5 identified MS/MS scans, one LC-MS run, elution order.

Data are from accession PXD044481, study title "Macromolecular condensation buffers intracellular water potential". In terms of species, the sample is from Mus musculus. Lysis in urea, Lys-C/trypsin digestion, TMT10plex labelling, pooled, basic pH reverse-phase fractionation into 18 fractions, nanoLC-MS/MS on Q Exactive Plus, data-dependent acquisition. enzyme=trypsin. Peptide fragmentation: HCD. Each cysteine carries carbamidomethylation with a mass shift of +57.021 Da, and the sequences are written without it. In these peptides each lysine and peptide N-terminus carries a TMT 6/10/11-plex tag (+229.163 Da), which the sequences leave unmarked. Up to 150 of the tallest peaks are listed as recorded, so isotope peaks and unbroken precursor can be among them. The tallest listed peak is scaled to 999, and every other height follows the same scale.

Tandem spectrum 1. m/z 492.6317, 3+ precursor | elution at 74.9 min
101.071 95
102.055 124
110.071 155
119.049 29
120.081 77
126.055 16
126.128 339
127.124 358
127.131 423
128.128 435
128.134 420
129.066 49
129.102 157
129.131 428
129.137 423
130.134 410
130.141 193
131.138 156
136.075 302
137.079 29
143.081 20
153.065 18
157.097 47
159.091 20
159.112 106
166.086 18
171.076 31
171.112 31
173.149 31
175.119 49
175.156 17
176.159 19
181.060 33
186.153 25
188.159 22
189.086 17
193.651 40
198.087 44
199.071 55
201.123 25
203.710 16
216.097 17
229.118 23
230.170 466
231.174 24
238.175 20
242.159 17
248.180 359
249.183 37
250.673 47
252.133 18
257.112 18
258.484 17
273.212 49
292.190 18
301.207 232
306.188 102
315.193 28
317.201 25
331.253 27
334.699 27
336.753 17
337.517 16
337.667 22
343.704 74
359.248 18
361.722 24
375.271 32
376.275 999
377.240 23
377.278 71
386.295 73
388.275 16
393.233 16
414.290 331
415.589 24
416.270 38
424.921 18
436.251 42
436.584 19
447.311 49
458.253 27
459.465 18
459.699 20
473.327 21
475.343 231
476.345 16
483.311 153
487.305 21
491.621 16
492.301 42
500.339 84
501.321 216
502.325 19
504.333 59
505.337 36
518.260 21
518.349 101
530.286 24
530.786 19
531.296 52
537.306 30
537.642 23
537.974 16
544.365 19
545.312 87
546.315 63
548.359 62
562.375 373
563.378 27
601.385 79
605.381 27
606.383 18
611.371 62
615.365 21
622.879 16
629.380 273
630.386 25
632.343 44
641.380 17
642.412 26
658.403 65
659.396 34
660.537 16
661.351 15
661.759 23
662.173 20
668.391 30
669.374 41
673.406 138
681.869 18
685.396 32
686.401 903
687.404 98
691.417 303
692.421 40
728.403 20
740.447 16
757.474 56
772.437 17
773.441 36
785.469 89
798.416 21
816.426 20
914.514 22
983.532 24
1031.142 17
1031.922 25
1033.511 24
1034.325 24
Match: AISQGVESVK - near certain, 99%
Protein: Mitochondrial import inner membrane translocase subunit TIM44 (Timm44, O35857); Protein's organism: Mus musculus
Identified fragments:
376.275: y(1) +K
475.343: y(2) +V
238.175: y(2)²⁺
562.375: y(3) +S
691.417: y(4) +E
301.207: b(1) +A
414.290: b(2) +I
501.321: b(3) +S
629.380: b(4) +Q
686.401: b(5) +G
785.469: b(6) +V
914.514: b(7) +E
359.248: y(1)-NH3
544.365: y(3)-H2O
673.406: y(4)-H2O
483.311: b(3)-H2O
611.371: b(4)-H2O
668.391: b(5)-H2O
669.374: b(5)-NH3
983.532: b(8)-H2O
273.212: a(1)
386.295: a(2)
473.327: a(3)
601.385: a(4)
658.403: a(5)
757.474: a(6)
129.102: int. GV-CO
157.097: int. GV
198.087: int. SQ-H2O
201.123: int. IS
216.097: int. SQ
229.118: int. VE
101.071: imm(Q)
102.055: imm(E)
230.170: tag ion
126.128: reporter ion
127.124: reporter ion
127.131: reporter ion
128.128: reporter ion
128.134: reporter ion
129.131: reporter ion
129.137: reporter ion
130.134: reporter ion
130.141: reporter ion
131.138: reporter ion
231.174: tag ion 13C
377.278: y(1) 13C
476.345: y(2) 13C
502.325: b(3) 13C
563.378: y(3) 13C
630.386: b(4) 13C
687.404: b(5) 13C
692.421: y(4) 13C

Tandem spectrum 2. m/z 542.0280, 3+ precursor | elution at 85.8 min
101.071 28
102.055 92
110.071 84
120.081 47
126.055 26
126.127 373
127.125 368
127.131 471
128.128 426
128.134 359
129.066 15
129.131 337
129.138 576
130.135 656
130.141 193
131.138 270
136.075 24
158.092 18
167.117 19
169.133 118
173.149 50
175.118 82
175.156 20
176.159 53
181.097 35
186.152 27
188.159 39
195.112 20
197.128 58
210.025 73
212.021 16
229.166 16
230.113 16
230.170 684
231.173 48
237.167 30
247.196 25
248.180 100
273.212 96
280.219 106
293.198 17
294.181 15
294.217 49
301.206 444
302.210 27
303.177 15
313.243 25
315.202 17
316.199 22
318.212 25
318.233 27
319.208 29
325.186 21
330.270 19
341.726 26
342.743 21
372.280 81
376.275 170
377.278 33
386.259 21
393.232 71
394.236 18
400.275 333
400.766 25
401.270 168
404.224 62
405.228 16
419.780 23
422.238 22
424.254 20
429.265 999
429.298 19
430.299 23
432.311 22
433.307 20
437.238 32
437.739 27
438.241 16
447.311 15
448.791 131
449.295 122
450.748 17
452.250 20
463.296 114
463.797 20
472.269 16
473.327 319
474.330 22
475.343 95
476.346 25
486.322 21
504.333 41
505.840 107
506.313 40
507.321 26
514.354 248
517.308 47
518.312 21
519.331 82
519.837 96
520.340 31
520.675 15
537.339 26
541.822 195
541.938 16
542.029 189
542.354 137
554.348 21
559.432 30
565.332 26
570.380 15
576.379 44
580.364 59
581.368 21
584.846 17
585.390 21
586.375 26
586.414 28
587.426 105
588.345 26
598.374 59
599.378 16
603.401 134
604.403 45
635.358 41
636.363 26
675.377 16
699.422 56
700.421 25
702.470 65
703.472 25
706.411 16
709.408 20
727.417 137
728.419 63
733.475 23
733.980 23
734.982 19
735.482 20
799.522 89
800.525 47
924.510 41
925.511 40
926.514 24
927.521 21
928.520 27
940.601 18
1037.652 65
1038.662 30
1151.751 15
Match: KPPGSLLPK - near certain, 99%
Identified fragments:
376.275: y(1) +K
473.327: y(2) +P
237.167: y(2)²⁺
586.414: y(3) +L
940.601: y(7)
1037.652: y(8) +P
519.331: y(8)²⁺
587.426: b(1) +K
294.217: b(1)²⁺
342.743: b(2)²⁺ +P
419.780: b(4)²⁺ +PG
463.296: b(5)²⁺ +S
519.837: b(6)²⁺ +L
1151.751: b(7) +L
576.379: b(7)²⁺
559.432: a(1)
542.029: parent³⁺
230.170: tag ion
126.127: reporter ion
127.125: reporter ion
127.131: reporter ion
128.128: reporter ion
128.134: reporter ion
129.131: reporter ion
129.138: reporter ion
130.135: reporter ion
130.141: reporter ion
131.138: reporter ion
231.173: tag ion 13C
377.278: y(1) 13C
463.797: b(5)²⁺ 13C
474.330: y(2) 13C
520.340: b(6)²⁺ 13C
1038.662: y(8) 13C

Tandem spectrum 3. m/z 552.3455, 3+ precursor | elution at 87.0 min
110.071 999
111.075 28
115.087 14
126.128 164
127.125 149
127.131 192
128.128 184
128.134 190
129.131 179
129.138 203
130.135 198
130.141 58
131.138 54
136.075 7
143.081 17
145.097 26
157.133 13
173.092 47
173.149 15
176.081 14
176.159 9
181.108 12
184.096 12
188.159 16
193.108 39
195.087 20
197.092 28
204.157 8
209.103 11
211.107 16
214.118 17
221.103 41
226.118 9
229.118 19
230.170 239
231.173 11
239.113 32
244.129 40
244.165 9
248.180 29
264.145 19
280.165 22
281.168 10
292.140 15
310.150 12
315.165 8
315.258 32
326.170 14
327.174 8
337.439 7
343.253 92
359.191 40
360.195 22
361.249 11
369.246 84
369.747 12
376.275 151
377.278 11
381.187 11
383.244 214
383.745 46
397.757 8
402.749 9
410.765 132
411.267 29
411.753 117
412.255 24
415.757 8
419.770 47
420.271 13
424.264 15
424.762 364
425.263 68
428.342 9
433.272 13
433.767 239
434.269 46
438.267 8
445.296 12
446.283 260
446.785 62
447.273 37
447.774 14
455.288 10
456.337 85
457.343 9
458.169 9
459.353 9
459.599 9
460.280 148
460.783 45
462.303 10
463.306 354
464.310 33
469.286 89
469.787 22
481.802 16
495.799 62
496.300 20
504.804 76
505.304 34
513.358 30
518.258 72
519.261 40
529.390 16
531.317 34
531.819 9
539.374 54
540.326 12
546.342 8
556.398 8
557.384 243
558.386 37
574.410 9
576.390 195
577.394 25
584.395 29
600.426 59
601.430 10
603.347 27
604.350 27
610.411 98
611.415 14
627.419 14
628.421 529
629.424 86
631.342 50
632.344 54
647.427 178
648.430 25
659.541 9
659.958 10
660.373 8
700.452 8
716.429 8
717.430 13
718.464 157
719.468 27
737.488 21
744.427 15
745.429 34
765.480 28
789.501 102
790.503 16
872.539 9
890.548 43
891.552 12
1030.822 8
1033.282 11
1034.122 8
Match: LLTAHTAAALSK - near certain, 99%
Protein: NADH dehydrogenase (Ubiquinone) flavoprotein 3 (Ndufv3, Q91WP8); Protein's organism: Mus musculus
Identified fragments:
376.275: y(1) +K
463.306: y(2) +S
576.390: y(3) +L
647.427: y(4) +A
718.464: y(5) +A
789.501: y(6) +A
890.548: y(7) +T
343.253: b(1) +L
456.337: b(2) +L
557.384: b(3) +T
628.421: b(4) +A
765.480: b(5) +H
383.244: b(5)²⁺
433.767: b(6)²⁺ +T
469.286: b(7)²⁺ +A
504.804: b(8)²⁺ +A
540.326: b(9)²⁺ +A
445.296: y(2)-H2O
446.283: y(2)-NH3
700.452: y(5)-H2O
872.539: y(7)-H2O
539.374: b(3)-H2O
610.411: b(4)-H2O
424.762: b(6)-H2O²⁺
460.280: b(7)-H2O²⁺
495.799: b(8)-H2O²⁺
531.317: b(9)-H2O²⁺
315.258: a(1)
428.342: a(2)
529.390: a(3)
600.426: a(4)
737.488: a(5)
546.342: parent-H2O³⁺
115.087: int. AA-CO
143.081: int. AA
145.097: int. TA-CO
173.092: int. TA
181.108: int. AH-CO
209.103: int. AH
214.118: int. AAA
221.103: int. HT-H2O
226.118: int. TAA-H2O
239.113: int. HT
244.129: int. TAA
292.140: int. TAH-H2O
310.150: int. TAH
315.165: int. TAAA
381.187: int. AHTA
110.071: imm(H)
230.170: tag ion
126.128: reporter ion
127.125: reporter ion
127.131: reporter ion
128.128: reporter ion
128.134: reporter ion
129.131: reporter ion
129.138: reporter ion
130.135: reporter ion
130.141: reporter ion
131.138: reporter ion
111.075: imm(H) 13C
231.173: tag ion 13C
377.278: y(1) 13C
383.745: b(5)²⁺ 13C
425.263: b(6)-H2O²⁺ 13C
434.269: b(6)²⁺ 13C
457.343: b(2) 13C
460.783: b(7)-H2O²⁺ 13C
464.310: y(2) 13C
469.787: b(7)²⁺ 13C
496.300: b(8)-H2O²⁺ 13C
505.304: b(8)²⁺ 13C
531.819: b(9)-H2O²⁺ 13C
558.386: b(3) 13C
577.394: y(3) 13C
601.430: a(4) 13C
611.415: b(4)-H2O 13C
629.424: b(4) 13C
648.430: y(4) 13C
719.468: y(5) 13C
790.503: y(6) 13C
891.552: y(7) 13C

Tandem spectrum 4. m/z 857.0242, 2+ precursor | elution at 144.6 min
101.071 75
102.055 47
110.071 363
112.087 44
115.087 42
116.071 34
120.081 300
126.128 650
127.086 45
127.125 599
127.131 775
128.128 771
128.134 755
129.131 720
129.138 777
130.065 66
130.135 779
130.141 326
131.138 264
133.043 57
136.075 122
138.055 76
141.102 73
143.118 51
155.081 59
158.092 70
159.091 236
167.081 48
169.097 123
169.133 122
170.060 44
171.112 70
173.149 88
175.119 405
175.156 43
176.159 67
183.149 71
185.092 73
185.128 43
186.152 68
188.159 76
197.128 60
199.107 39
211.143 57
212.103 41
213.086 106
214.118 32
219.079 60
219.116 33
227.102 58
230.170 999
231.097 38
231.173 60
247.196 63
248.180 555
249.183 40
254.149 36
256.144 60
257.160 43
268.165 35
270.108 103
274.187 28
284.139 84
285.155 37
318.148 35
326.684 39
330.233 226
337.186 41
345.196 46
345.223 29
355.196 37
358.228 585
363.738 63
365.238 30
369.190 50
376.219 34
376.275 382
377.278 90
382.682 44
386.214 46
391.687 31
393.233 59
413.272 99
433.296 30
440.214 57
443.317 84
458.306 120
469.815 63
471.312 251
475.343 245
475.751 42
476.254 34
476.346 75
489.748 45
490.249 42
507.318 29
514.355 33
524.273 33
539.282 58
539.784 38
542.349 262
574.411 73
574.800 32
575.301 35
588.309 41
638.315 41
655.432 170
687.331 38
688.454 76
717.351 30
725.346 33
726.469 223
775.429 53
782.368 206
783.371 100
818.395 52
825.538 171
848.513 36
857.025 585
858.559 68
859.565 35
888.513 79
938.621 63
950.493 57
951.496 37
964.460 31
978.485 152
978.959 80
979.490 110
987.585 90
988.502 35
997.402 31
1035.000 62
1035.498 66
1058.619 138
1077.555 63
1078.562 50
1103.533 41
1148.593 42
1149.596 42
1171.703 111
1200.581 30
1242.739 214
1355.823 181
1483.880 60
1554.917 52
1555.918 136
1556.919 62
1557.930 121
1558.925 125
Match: QIALAVLSTELAVR - near certain, 99%
Protein: Multifunctional protein CAD (Cad, B2RQC6); Protein's organism: Mus musculus
Identified fragments:
175.119: y(1) +R
274.187: y(2) +V
345.223: y(3) +A
458.306: y(4) +L
775.429: y(7) +STE
888.513: y(8) +L
987.585: y(9) +V
1058.619: y(10) +A
1171.703: y(11) +L
1242.739: y(12) +A
1355.823: y(13) +I
358.228: b(1) +Q
471.312: b(2) +I
542.349: b(3) +A
655.432: b(4) +L
726.469: b(5) +A
825.538: b(6) +V
938.621: b(7) +L
158.092: y(1)-NH3
257.160: y(2)-NH3
330.233: a(1)
443.317: a(2)
514.355: a(3)
848.513: parent-NH3²⁺
857.025: parent²⁺
101.071: imm(Q)
102.055: imm(E)
112.087: imm(R-NH3)
230.170: tag ion
126.128: reporter ion
127.125: reporter ion
127.131: reporter ion
128.128: reporter ion
128.134: reporter ion
129.131: reporter ion
129.138: reporter ion
130.135: reporter ion
130.141: reporter ion
131.138: reporter ion
231.173: tag ion 13C

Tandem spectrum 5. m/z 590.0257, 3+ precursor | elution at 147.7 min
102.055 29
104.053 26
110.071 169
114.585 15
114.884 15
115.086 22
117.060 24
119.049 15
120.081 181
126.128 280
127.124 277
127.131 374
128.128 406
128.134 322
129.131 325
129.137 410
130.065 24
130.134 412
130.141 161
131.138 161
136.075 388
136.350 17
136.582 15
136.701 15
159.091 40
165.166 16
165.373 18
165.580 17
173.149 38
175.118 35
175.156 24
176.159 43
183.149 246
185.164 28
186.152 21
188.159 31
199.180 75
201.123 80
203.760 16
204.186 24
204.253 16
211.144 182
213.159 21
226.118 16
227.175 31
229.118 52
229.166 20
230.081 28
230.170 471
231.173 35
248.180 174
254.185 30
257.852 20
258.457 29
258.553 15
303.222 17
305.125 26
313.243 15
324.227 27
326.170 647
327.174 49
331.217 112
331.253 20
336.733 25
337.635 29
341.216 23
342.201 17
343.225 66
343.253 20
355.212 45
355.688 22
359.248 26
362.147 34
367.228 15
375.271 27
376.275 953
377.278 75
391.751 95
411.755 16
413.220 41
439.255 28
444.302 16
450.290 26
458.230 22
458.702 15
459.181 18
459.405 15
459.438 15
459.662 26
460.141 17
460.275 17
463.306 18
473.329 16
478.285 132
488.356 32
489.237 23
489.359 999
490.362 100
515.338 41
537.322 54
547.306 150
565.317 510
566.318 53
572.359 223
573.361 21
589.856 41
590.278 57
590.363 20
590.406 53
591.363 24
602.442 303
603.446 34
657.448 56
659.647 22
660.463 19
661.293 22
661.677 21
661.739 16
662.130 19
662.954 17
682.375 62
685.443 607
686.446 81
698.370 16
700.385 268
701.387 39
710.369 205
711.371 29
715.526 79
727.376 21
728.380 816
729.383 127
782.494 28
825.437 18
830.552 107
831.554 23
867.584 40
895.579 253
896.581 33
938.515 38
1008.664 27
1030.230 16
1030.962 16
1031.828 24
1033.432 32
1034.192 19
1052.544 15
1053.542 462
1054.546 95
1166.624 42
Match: TFSYPLDLLLK - near certain, 99%
Protein: Trafficking protein particle complex subunit 4 (Trappc4, Q9ES56); Protein's organism: Mus musculus
Identified fragments:
376.275: y(1) +K
489.359: y(2) +L
602.442: y(3) +L
715.526: y(4) +L
830.552: y(5) +D
331.217: b(1) +T
478.285: b(2) +F
565.317: b(3) +S
728.380: b(4) +Y
825.437: b(5) +P
938.515: b(6) +L
1053.542: b(7) +D
1166.624: b(8) +L
359.248: y(1)-NH3
460.275: b(2)-H2O
547.306: b(3)-H2O
710.369: b(4)-H2O
303.222: a(1)
450.290: a(2)
537.322: a(3)
700.385: a(4)
183.149: int. PL-CO
199.180: int. LL-CO
201.123: int. LD-CO
211.144: int. PL
227.175: int. LL
229.118: int. LD
326.170: int. PLD
342.201: int. LDL
439.255: int. PLDL
489.237: int. YPLD
120.081: imm(F)
136.075: imm(Y)
230.170: tag ion
126.128: reporter ion
127.124: reporter ion
127.131: reporter ion
128.128: reporter ion
128.134: reporter ion
129.131: reporter ion
129.137: reporter ion
130.134: reporter ion
130.141: reporter ion
131.138: reporter ion
231.173: tag ion 13C
327.174: int. PLD 13C
377.278: y(1) 13C
490.362: y(2) 13C
566.318: b(3) 13C
603.446: y(3) 13C
701.387: a(4) 13C
711.371: b(4)-H2O 13C
729.383: b(4) 13C
831.554: y(5) 13C
1054.546: b(7) 13C